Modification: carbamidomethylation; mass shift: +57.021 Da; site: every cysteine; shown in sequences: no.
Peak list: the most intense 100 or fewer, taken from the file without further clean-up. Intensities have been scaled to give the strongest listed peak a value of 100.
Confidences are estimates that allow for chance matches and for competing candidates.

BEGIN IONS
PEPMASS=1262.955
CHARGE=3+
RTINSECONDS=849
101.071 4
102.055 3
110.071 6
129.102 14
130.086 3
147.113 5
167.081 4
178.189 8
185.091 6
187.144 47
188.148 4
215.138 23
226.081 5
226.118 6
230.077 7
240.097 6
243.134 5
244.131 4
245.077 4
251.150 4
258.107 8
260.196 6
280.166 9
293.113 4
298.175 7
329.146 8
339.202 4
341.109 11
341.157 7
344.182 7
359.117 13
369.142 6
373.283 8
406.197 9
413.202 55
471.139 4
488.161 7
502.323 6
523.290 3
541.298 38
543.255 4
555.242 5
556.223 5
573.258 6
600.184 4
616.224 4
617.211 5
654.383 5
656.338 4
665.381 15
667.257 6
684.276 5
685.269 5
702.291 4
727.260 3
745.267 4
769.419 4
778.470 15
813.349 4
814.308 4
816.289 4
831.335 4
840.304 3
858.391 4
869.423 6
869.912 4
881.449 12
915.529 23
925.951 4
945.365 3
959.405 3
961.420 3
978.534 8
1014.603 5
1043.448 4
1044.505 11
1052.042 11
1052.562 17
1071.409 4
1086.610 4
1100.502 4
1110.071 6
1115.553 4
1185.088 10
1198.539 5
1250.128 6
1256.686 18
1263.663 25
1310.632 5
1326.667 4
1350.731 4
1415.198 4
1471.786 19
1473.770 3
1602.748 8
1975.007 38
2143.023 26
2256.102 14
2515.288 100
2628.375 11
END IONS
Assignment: TLENDEEQEALPSLDKPGWYSQGNAVHLYELLK
Probability: 0.99
PTMs: none; Calculated monoisotopic mass: 3785.8424 Da; Share of listed intensity explained: 68%; Observed mass: 3785.843 Da; Residues the ladder does not order: T1-L2, N4-D5, Q8-A10, P12-D15, P17-Y20, S21-Q22, G23-A25
Fragment assignments: 2515.288 is y22, 413.202 is internal-PSLD, 187.144 is y3^2+, 541.298 is internal-PSLDK, 1975.007 is y17, 915.529 is y7, 215.138 is b2, 1471.786 is y13, 1256.686 is y11, 778.470 is y6, 665.381 is y5, 129.102 is y1-H2O, 359.117 is internal-END, 341.109 is internal-END-H2O, 1052.042 is y18^2+, 2628.375 is y23, 280.166 is internal-LPS-H2O, 406.197 is internal-LYE, 329.146 is internal-QEA, 258.107 is internal-EQ, 373.283 is y3, 344.182 is b3, 298.175 is internal-LPS, 230.077 is internal-ND, 488.161 is internal-ENDE, 185.091 is internal-PS, 240.097 is internal-EQ-H2O, 260.196 is y2, 502.323 is y4, 110.071 is immonium H, 573.258 is b5, 147.113 is y1, 243.134 is internal-LE, 685.269 is b6-NH3, 555.242 is b5-H2O, 684.276 is b6-H2O, 1014.603 is y8, 556.223 is b5-NH3, 543.255 is internal-HLYE, 1071.409 is b9-NH3, 167.081 is internal-PS-H2O, 702.291 is b6, 244.131 is internal-DK, 251.150 is internal-HL, 831.335 is b7, 101.071 is immonium Q, 293.113 is internal-YE, 245.077 is internal-DE, 814.308 is b7-NH3, 102.055 is immonium E, 130.086 is y1-NH3

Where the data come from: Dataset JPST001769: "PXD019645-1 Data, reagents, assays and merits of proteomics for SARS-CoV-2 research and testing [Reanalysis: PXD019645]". For digestion, trypsin was used. These spectra were measured on Orbitrap Fusion Lumos.